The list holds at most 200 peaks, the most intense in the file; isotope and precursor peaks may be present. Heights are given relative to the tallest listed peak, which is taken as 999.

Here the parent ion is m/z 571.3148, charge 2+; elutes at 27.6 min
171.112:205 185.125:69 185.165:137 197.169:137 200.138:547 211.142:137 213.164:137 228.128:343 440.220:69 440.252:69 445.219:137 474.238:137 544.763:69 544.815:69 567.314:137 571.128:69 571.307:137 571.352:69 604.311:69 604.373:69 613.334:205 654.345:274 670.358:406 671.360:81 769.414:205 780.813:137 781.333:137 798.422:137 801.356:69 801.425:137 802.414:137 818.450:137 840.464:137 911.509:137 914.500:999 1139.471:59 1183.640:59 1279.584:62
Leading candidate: NILFSIGSYK
Confidence: 90%
Monoisotopic mass: 1140.6179 Da
Precursor error: -2.5 ppm
Share of listed intensity explained: 33%
Order not fixed by the main ion series: N1-I2, I6-K10
Fragment matches: 200.14 (a2), 567.31 (y5), 654.35 (y6), 801.43 (y7), 914.50 (y8)

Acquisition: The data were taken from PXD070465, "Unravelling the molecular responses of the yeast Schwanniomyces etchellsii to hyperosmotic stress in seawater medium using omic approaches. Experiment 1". Sample details: organism: Schwanniomyces etchellsii; strain: CECT 11406; material: yeast cells. Digestion of the proteins employed trypsin. MS used: TripleTOF 6600+.